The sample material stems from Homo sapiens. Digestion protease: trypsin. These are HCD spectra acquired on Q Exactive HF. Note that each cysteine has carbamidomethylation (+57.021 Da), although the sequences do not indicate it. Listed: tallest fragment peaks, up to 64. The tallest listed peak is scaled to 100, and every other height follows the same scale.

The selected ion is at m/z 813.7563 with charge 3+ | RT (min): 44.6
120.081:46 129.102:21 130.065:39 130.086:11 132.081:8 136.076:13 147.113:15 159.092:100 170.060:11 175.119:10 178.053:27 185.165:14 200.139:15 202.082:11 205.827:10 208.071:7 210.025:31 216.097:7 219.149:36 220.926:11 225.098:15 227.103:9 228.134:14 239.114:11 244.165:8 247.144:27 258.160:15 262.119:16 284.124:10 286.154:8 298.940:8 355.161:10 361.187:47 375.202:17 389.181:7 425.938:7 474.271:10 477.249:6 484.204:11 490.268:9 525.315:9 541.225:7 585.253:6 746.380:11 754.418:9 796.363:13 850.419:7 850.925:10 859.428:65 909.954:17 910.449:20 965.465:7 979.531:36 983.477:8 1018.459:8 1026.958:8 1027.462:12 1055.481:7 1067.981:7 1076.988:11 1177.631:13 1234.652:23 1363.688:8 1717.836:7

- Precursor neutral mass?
  Neutral mass: 2438.247 Da; formula: (m/z − 1.00728) × 3.

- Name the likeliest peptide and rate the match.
  VFNLFTPEGAEGPTPQTQHQLK
Match confidence: 0.90

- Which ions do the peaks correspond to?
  [(120.081, "imm F"), (129.102, "y1-H2O"), (130.086, "y1-NH3"), (147.113, "y1"), (200.139, "internal NL-CO"), (219.149, "a2"), (227.103, "internal PE"), (228.134, "internal NL"), (247.144, "b2"), (262.119, "internal FN"), (284.124, "internal PEG"), (355.161, "internal PEGA"), (361.187, "b3"), (375.202, "internal FNL"), (474.271, "b4"), (484.204, "internal PEGAE"), (490.268, "y8²⁺"), (525.315, "y4"), (541.225, "internal PEGAEG"), (746.380, "y14²⁺"), (754.418, "y6"), (850.419, "y16-H2O²⁺"), (850.925, "y16-H2O²⁺+i"), (859.428, "y16²⁺"), (909.954, "y17²⁺"), (910.449, "y17²⁺+i"), (979.531, "y8"), (983.477, "y18²⁺"), (1177.631, "y10"), (1234.652, "y11"), (1363.688, "y12"), (1717.836, "y16")]

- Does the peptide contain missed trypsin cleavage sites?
  None were missed.

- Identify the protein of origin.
  NACHT, LRR and PYD domains-containing protein 4 (NLRP4, Q96MN2), residues 376 to 397.

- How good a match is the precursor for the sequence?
  With a calculated m/z of 813.7483, the error comes to +9.9 ppm.